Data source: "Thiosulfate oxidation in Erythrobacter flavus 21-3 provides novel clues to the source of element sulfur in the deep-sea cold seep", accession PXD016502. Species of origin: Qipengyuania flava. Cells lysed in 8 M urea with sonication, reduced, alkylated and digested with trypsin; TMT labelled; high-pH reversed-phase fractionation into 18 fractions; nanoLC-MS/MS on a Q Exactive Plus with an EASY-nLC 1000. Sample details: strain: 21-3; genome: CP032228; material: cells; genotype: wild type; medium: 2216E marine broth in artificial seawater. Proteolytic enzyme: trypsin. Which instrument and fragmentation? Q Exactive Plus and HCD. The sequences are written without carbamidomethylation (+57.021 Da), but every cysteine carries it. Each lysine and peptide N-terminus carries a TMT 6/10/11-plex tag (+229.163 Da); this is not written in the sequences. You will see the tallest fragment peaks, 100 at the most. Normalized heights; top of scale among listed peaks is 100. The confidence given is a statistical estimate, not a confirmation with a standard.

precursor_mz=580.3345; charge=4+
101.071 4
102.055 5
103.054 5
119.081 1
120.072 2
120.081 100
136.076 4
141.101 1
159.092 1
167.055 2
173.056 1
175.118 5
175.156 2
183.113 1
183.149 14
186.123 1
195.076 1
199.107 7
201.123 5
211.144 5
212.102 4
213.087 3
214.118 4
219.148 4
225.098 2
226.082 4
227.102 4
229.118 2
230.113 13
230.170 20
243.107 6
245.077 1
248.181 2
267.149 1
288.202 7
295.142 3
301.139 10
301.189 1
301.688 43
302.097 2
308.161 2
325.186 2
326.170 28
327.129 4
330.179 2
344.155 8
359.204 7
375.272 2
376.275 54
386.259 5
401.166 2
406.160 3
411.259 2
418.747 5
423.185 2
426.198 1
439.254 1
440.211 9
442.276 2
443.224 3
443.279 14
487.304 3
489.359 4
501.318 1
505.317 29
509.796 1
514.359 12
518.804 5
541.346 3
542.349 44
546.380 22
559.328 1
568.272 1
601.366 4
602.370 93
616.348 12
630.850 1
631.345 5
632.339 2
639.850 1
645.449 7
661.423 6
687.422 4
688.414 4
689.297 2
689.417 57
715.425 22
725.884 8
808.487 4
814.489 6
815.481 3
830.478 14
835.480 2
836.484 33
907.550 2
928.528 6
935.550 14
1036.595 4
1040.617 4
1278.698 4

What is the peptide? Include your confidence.
GVGVFFVTQNPIDIPEK
Reliability: secure

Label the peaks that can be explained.
y1 = 376.275, y2 = 505.317, y3 = 602.370, y3++ = 301.688, y5 = 830.478, y7 = 1040.617, b2 = 386.259, b3 = 443.279, b4 = 542.349, b5 = 689.417, b6 = 836.484, b7 = 935.550, b8 = 1036.595, b10 = 1278.698, y2-H2O = 487.304, a5 = 661.423, a6 = 808.487, internal VT-H2O = 183.113, internal PI-CO = 183.149, internal PE-CO = 199.107, internal VT = 201.123, internal PI = 211.144, internal NP = 212.102, internal PE = 227.102, internal ID = 229.118, internal TQ = 230.113, internal QN = 243.107, internal FF-CO = 267.149, internal FF = 295.142, internal NPI = 325.186, internal PID = 326.170, internal TQN = 344.155, internal PIDI = 439.254, internal NPID = 440.211, internal VTQN = 443.224, imm(Q) = 101.071, imm(E) = 102.055, imm(F) = 120.081, intact tag = 230.170

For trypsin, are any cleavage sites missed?
There are none.

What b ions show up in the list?
b2, b3, b4, b5, b6, b7, b8 and b10.

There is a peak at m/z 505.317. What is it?
Peak at m/z 505.317, assigned y2: the last 2 residues (EK), charge 1+.

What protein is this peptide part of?
AAA+ ATPase domain-containing protein (EKJ_05490, A0A3T1CFH2), residues 298 to 314 (not unique: other genes encoding it, 1).